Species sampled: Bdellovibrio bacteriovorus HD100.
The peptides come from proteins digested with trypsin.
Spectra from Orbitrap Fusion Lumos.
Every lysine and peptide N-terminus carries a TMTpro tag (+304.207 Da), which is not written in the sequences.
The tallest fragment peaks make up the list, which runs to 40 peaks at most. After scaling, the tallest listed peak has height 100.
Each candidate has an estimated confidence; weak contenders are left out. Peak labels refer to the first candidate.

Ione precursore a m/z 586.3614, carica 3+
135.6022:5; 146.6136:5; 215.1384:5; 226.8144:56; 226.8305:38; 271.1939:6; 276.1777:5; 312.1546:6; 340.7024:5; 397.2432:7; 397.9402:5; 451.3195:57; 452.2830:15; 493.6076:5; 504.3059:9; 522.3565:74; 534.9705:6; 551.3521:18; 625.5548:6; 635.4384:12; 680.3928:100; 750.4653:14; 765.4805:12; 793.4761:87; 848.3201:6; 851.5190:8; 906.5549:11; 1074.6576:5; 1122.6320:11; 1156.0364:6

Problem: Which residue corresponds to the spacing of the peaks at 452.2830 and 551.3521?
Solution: The gap comes to 99.0691. The residue that fits is valine (V), residue mass 99.0684.

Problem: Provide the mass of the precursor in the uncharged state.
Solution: First m/z − 1.00728, then × 3: 1756.062 Da.

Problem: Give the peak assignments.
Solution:
- 451.3195: y1+
- 522.3565: y2+
- 635.4384: y3+
- 750.4653: y4+
- 851.5190: y5+
- 452.2830: b1+
- 551.3521: b2+
- 680.3928: b3+
- 793.4761: b4+
- 906.5549: b5+
- 1122.6320: b7+
- 765.4805: a4+
- 215.1384: internal LT

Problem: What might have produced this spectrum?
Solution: FVELLTDLAK
Estimated confidence: 99%
Also possible: none in contention

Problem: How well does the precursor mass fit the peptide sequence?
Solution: A theoretical m/z of 586.3617 puts the error at -0.5 ppm.